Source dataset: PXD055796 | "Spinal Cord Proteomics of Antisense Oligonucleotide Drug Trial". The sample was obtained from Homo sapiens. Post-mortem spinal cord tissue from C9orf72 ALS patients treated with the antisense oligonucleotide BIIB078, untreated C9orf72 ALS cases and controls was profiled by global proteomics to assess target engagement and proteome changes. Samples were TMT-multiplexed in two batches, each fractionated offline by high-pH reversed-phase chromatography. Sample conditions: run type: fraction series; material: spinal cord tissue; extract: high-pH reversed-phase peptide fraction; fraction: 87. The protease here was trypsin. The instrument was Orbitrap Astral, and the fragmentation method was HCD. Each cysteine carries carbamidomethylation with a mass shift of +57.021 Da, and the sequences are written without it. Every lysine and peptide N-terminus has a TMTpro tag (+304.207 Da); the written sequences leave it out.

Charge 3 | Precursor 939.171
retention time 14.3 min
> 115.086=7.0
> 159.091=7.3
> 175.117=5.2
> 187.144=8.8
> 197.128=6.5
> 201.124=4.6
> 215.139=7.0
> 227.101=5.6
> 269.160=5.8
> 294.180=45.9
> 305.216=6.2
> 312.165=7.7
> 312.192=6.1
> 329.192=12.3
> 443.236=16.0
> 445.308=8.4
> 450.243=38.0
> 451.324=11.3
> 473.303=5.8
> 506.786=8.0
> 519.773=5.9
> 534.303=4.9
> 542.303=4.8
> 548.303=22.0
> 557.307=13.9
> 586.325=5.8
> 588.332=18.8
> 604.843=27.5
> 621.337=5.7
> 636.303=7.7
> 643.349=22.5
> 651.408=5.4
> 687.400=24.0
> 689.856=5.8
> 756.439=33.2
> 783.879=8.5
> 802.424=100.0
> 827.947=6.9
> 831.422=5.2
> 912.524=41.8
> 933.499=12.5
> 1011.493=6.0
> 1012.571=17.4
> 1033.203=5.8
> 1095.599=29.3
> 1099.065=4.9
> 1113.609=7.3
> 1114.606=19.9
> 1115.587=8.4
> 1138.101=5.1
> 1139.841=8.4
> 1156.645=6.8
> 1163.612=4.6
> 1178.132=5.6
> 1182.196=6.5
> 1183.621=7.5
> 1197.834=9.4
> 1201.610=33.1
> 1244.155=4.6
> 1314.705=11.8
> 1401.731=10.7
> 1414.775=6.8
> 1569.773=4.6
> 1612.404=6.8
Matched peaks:
175.117	y1 +R
329.192	y3 +GP
443.236	y4 +N
542.303	y5 +V
643.349	y6 +T
756.439	y7 +L
912.524	y9 +GV
1201.610	y12 +SSD
1314.705	y13 +L
1401.731	y14 +S
473.303	b2 +PA
588.332	b3 +D
687.400	b4 +V
802.424	b5 +D
1012.571	b7 +PL
1113.609	b8 +T
1414.775	b11 +ITS
312.165	y3-NH3
1183.621	y12-H2O
1095.599	b8-H2O
445.308	a2
933.499	parent-NH3 3+
187.144	internal LT-CO
197.128	internal LT-H2O
201.124	internal SL
215.139	internal LT
294.180	internal PLT-H2O
312.192	internal PLT
305.216	cleaved tag
Top candidate: PADVDPLTITSSLSSDGVLTVNGPR
Match confidence: confident
Alternatives: none in contention
Modifications: only the fixed ones
Chemical formula: C115[13C]7H204N30[15N]2O43
Monoisotopic mass: 2814.4936 Da
Bond coverage: 16 of 24
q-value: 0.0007
Protein: Alpha-crystallin B chain (CRYAB, P02511)
Species: Homo sapiens
Termini: one end was not made by the enzyme